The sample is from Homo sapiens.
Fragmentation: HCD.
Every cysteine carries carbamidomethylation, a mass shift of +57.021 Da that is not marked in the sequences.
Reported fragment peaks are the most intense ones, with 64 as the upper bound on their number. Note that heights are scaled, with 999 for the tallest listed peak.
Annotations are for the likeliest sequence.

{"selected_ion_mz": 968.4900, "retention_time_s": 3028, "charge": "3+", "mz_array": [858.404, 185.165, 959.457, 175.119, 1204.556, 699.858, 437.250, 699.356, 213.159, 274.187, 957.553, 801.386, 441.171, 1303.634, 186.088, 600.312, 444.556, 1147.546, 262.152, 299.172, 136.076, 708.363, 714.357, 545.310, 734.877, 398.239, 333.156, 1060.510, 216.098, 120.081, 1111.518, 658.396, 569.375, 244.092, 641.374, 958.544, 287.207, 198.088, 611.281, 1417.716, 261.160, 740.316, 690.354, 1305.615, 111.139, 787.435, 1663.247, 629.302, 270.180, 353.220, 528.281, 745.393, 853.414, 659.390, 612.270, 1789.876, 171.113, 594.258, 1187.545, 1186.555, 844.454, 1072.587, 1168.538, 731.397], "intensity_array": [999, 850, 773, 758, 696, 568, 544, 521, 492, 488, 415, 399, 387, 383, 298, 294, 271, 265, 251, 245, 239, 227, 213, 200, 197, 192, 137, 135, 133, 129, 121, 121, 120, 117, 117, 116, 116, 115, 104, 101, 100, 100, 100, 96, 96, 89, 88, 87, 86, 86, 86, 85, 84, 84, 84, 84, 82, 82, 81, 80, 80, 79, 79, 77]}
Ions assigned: 120.081 is immonium F; 136.076 is immonium Y; 171.113 is int IG; 175.119 is y1; 185.165 is a2; 186.088 is int GQ; 198.088 is int NT-H2O; 213.159 is b2; 216.098 is int NT; 244.092 is int DQ; 261.160 is int FL; 270.180 is b3; 274.187 is y2; 299.172 is int IGQ; 333.156 is int GQF; 398.239 is b4; 437.250 is y3; 528.281 is b5-NH3; 545.310 is b5; 600.312 is y4; 641.374 is b6-NH3; 658.396 is b6; 699.858 is y13-H2O^2; 714.357 is y5; 787.435 is b7; 801.386 is y6; 858.404 is y7; 957.553 is b9; 959.457 is y8; 1060.510 is y9; 1147.546 is y10; 1186.555 is y11-H2O; 1187.545 is y11-NH3; 1204.556 is y11; 1303.634 is y12
Candidates, best first:
1. VIGQFLEAVDQNTAIVGSTTGSNYYVR isolated at M+1 - 0.85
2. none of these - 0.15
Chemical formula: C128H200N34O43
Calculated monoisotopic mass: 2901.4509 Da
Backbone bonds with an ion: 19 of 26
Protein: 26S proteasome regulatory subunit 6B (PSMC4, P43686)
Residues: 88-114